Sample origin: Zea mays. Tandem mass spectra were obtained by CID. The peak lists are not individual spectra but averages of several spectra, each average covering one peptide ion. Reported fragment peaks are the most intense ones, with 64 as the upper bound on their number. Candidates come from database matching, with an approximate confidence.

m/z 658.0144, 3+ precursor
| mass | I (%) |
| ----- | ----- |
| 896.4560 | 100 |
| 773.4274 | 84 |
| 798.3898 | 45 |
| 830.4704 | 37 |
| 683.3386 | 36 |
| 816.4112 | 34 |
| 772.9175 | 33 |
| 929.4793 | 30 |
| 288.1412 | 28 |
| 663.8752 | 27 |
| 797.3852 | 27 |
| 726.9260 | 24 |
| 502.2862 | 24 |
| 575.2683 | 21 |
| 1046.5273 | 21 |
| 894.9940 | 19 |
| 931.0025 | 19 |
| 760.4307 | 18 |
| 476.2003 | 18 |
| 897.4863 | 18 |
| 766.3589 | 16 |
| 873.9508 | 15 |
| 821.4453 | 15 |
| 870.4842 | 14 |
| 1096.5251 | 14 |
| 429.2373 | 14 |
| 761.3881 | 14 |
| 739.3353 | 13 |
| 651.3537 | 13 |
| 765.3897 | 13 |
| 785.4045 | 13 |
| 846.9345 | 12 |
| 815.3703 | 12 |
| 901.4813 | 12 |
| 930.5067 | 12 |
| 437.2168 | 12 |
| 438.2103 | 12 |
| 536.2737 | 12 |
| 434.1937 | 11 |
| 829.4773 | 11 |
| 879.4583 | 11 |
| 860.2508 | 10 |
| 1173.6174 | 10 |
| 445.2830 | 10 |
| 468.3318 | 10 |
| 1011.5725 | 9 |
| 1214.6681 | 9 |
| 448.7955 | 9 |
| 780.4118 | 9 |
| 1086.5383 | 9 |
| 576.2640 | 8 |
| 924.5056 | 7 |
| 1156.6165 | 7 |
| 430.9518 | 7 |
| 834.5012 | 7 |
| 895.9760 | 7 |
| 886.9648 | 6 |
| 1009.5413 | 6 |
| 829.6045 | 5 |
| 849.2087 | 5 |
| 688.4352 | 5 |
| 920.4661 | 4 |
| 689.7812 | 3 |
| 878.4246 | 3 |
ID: AHLDVFNVFLQILDDGR, 99%
Monoisotopic mass: 1971.0214 Da
Intensity explained: 35%
Residues whose order the peaks leave open: A1-D4, Q11-I12, L13-R17
Ions assigned:
y5++	288.1412
b4	437.2168
b5	536.2737
y5	575.2683
y5 isotope	576.2640
b6	683.3386
b7	797.3852
y7-H2O	798.3898
y7	816.4112
y15-NH3++	873.9508
b8-H2O	878.4246
b8-NH3	879.4583
b8	896.4560
y8	929.4793
b10	1156.6165